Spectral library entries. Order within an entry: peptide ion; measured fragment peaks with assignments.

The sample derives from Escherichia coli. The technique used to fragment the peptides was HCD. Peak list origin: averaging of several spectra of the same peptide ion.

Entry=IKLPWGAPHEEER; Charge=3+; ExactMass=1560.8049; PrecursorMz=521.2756
110.071 <135> <imm(H)>
117.102 <194>
120.081 <115>
125.071 <83>
129.102 <1000>
130.086 <59>
136.076 <300>
147.113 <110>
149.045 <85>
159.076 <96>
159.091 <84> <imm(W)>
167.055 <328>
168.056 <70>
169.052 <87>
169.097 <67>
175.119 <263> <y1>
183.149 <62>
187.071 <125>
187.107 <110>
200.139 <61>
211.107 <222>
215.102 <161>
223.063 <175>
228.134 <623>
239.094 <75>
242.186 <201> <b2>
256.144 <138>
270.181 <227>
284.138 <135>
294.180 <59>
295.164 <386>
299.061 <667>
301.059 <707>
304.161 <81> <y2>
337.259 <54> <b3-H2O>
341.160 <107> <internal-PWG>
344.976 <63>
346.974 <152>
355.270 <156> <b3>
359.027 <59>
361.026 <131>
391.195 <99>
398.682 <96> <y6 2+>
403.187 <86> <y10 3+>
405.212 <60>
415.036 <65>
417.034 <286>
462.712 <55> <y8 2+>
480.257 <77>
490.228 <83>
499.236 <90>
512.243 <110>
551.296 <60>
555.752 <131> <y9 2+>
585.303 <135>
604.277 <450> <y10 2+>
656.336 <89>
657.361 <55>
660.820 <90> <y11 2+>
796.357 <417> <y6>
827.403 <262>
924.415 <392> <y8>
942.417 <301>
1110.483 <149>
Reliability: 99%

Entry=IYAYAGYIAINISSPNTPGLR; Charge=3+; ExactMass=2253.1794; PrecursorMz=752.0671
175.119 <221> <y1>
185.165 <225>
189.123 <202>
200.139 <222>
207.113 <186>
210.025 <647>
212.041 <205>
249.160 <618> <a2>
277.154 <438> <b2>
285.039 <270>
348.191 <265> <b3>
442.277 <374> <y4>
591.316 <203>
596.270 <242>
726.378 <310>
754.420 <773> <y7>
802.379 <205> <b7>
823.438 <167> <y8-H2O>
833.441 <169>
841.453 <481> <y8>
928.483 <1000> <y9>
1041.561 <187> <y10>
1155.613 <293> <y11>
Reliability: 99%

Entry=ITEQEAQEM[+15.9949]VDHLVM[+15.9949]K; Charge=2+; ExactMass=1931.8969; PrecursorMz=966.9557
101.071 <180> <imm(Q)>
129.066 <161>
129.102 <272> <y1-H2O>
130.086 <131> <y1-NH3>
147.113 <254> <y1>
175.119 <122>
187.144 <306> <a2>
197.129 <402> <b2-H2O>
210.025 <113>
215.139 <356> <b2>
230.150 <270> <y2-CH4SO>
231.098 <208> <internal-TE>
240.098 <358>
294.148 <784> <y2>
326.172 <324> <b3-H2O>
329.218 <158> <y3-CH4SO>
344.182 <111> <b3>
359.156 <279> <internal-TEQ>
361.208 <202>
369.140 <200> <internal-EQE-H2O>
387.153 <138> <internal-EQE>
393.217 <381> <y3>
440.178 <114>
442.302 <119> <y4-CH4SO>
472.239 <202> <b4>
488.198 <221> <internal-TEQE>
506.301 <216> <y4>
559.236 <146>
579.361 <206> <y5-CH4SO>
601.284 <259> <b5>
643.360 <382> <y5>
672.319 <175> <b6>
754.858 <122>
755.358 <136>
758.385 <274> <y6>
786.860 <142> <y13-NH3 2+>
795.369 <114> <y13 2+>
800.377 <124> <b7>
827.891 <160> <y14-CH4SO 2+>
857.452 <143> <y7>
859.893 <140> <y14 2+>
878.416 <150> <y15-CH4SO 2+>
902.955 <240>
910.414 <158> <y15 2+>
925.950 <131>
926.448 <207>
929.423 <111> <b8>
934.957 <1000> <p-CH4SO 2+>
940.487 <221> <y8-CH4SO>
957.952 <197> <p-H2O 2+>
958.448 <267> <p-NH3 2+>
1004.489 <177> <y8>
1069.531 <250> <y9-CH4SO>
1133.536 <295> <y9>
1180.563 <119>
1197.593 <189> <y10-CH4SO>
1244.568 <121> <y10-NH3>
1261.590 <223> <y10>
1268.629 <337> <y11-CH4SO>
1332.629 <324> <y11>
1397.664 <166> <y12-CH4SO>
1427.611 <109> <b12>
1461.669 <188> <y12>
1639.756 <141> <b14>
Reliability: 99%